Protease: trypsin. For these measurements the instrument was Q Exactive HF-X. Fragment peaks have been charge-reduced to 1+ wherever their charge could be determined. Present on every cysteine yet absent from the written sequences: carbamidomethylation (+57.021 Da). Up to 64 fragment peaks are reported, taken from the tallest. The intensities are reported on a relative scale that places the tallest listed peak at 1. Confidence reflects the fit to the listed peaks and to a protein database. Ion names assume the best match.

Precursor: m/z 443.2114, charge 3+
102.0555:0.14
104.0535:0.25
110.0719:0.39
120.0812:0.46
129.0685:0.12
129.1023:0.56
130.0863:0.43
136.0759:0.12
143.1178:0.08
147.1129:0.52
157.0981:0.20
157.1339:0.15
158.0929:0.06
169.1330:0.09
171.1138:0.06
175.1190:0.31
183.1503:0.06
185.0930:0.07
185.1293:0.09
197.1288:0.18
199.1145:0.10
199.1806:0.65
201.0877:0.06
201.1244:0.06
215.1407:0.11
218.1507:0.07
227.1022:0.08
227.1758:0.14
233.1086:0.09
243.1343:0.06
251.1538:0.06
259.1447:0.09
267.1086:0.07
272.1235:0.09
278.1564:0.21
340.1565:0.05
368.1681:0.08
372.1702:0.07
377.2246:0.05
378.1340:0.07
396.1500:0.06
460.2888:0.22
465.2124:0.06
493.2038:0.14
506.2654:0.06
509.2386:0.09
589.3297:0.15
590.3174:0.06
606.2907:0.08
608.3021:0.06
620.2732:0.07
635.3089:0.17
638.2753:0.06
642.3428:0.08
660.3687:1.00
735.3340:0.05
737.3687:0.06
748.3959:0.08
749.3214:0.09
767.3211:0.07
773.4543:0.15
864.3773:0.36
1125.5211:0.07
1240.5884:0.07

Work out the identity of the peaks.
ion	m/z
y1	147.1129
y2	278.1564
y3	377.2246
y4	506.2654
y5	635.3089
y6	748.3959
y10	1240.5884
b2	185.0930
y1-H2O	129.1023
y1-NH3	130.0863
y9-H2O	1125.5211
a2	157.0981
int EEH	396.1500
int PEEH	493.2038
int EEHL	509.2386
int PEEHL	606.2907
int PEEHLE	735.3340
immonium E	102.0555
immonium M	104.0535
immonium H	110.0719

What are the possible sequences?
SPEEHLEEVMK - 99%

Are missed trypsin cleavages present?
None.